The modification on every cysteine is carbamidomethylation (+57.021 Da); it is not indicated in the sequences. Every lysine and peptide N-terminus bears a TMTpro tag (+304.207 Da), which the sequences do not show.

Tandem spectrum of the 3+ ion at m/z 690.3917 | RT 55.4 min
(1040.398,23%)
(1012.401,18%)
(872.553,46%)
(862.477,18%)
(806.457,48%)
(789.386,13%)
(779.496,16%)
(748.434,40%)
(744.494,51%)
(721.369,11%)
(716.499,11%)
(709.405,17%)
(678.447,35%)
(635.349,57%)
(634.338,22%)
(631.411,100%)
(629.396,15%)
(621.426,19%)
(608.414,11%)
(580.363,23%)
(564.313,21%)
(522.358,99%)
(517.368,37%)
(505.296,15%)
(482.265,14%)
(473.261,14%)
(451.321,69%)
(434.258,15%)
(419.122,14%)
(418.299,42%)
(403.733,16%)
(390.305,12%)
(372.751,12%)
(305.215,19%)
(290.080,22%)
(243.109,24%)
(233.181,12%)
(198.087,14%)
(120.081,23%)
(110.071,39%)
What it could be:
#1 LVNLQCEETGVAK - 99%
Cleavages seen: 10 of 12
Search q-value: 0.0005
Species: Homo sapiens
Observed mass: 2068.153 Da
Residues the ladder does not order: C6-E8
Peaks accounted for:
451.321	y1
522.358	y2
621.426	y3
678.447	y4
779.496	y5
418.299	b1
517.368	b2
631.411	b3
744.494	b4
872.553	b5
390.305	a1
716.499	a4
290.080	internal-CE
419.122	internal-CEE
305.215	cleaved tag

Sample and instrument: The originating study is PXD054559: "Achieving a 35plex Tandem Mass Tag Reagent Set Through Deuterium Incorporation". Source species: Homo sapiens. Recorded for this sample: material: cells. Protease: trypsin. The spectra were recorded with HCD fragmentation.